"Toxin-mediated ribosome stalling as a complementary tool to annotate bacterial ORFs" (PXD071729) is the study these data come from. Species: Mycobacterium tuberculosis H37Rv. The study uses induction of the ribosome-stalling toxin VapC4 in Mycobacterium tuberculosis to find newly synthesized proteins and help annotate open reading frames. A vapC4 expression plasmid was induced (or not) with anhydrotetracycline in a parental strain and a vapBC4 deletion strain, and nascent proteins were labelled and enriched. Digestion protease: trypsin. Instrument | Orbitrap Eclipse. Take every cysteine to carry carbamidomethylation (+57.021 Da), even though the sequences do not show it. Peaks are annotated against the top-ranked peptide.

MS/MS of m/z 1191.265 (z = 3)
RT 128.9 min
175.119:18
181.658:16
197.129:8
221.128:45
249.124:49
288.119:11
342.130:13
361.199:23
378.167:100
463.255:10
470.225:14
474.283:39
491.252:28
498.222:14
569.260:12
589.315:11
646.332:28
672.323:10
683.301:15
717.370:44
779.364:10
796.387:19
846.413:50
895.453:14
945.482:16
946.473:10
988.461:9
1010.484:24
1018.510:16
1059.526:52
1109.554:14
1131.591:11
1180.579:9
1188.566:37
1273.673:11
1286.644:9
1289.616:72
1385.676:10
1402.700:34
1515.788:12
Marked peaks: {"175.119": "y1 +R", "361.199": "y2 +W", "474.283": "y3 +I", "589.315": "y4 +D", "646.332": "y5 +G", "717.370": "y6 +A", "846.413": "y7 +E", "945.482": "y8 +V", "1059.526": "y9 +N", "1188.566": "y10 +E", "1289.616": "y11 +T", "1402.700": "y12 +L", "1515.788": "y13 +L", "249.124": "b2 +TF", "378.167": "b3 +E", "491.252": "b4 +I", "988.461": "b9", "221.128": "a2", "463.255": "a4", "288.119": "internal TGE", "342.130": "internal PED", "498.222": "internal PEDGV", "569.260": "internal PEDGVA"}
ID: TFEIPEDGVANIVDVATGEVLLTENVEAGDIWR
Assignment confidence: very strong
Chemical formula: C158H247N39O55; Calculated monoisotopic mass: 3570.7730 Da; Explained intensity: 77%; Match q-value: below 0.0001; Order taken from the database: T1-F2, P5-V9, A10-V20